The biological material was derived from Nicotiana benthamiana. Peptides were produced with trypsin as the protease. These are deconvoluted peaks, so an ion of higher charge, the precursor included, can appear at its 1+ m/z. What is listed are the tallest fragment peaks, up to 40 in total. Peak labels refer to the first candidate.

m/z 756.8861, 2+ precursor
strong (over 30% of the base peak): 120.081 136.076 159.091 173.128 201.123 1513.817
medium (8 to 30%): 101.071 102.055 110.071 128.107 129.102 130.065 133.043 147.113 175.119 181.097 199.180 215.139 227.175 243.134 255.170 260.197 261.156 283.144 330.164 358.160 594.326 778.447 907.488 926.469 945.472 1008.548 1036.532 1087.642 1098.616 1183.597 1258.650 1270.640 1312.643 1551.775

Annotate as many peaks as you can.
173.128,a2
120.081,Imm-F
201.123,b2
129.102,y1-H2O
1312.643,y11
147.113,y1
1036.532,y9
594.326,y5
778.447,y7
1183.597,y10
907.488,y8
102.055,Imm-E
261.156,y2
330.164,b3

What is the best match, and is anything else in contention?
TVEFEEAISFVNK (confident, 99%)

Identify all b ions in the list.
b2 and b3.

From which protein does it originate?
Paired amphipathic helix protein Sin3-like 2 isoform X1 (LOC104212519, A0A1U7UVS9, Nicotiana sylvestris), residues 143 to 155; it is shared, with other genes numbering 6.

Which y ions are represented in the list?
y1, y2, y5, y7, y8, y9, y10 and y11.